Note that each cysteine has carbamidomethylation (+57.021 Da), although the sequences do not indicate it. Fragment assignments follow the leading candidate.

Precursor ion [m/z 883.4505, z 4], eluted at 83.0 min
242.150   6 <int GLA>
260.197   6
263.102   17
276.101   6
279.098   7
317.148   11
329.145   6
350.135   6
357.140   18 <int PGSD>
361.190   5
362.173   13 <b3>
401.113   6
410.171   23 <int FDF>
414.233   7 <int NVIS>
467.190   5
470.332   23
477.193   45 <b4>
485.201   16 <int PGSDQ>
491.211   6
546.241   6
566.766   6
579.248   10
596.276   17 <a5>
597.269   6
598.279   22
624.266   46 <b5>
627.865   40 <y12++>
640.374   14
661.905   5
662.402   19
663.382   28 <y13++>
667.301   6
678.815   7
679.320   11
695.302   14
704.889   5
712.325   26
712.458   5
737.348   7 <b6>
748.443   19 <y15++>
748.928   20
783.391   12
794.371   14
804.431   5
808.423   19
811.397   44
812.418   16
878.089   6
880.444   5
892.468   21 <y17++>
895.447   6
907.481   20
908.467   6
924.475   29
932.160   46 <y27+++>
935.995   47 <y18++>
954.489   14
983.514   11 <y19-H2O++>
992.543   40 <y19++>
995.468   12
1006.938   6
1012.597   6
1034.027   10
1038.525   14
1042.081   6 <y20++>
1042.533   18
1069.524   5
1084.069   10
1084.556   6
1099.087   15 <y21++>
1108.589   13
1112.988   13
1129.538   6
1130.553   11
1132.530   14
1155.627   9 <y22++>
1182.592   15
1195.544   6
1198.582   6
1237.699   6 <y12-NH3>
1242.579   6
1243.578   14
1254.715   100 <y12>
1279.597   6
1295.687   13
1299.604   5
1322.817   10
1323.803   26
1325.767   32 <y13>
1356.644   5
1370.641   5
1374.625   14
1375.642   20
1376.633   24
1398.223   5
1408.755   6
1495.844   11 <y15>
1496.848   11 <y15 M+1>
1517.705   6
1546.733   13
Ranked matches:
* DVFDFIPGSDQLNVISCQGLAPSQGRP[+15.9949]GLSLVK | speculative, 30%

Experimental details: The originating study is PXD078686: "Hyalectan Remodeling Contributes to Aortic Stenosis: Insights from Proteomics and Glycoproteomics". The sample derives from Homo sapiens. Protease: trypsin. Run on Q Exactive HF, fragmented with HCD.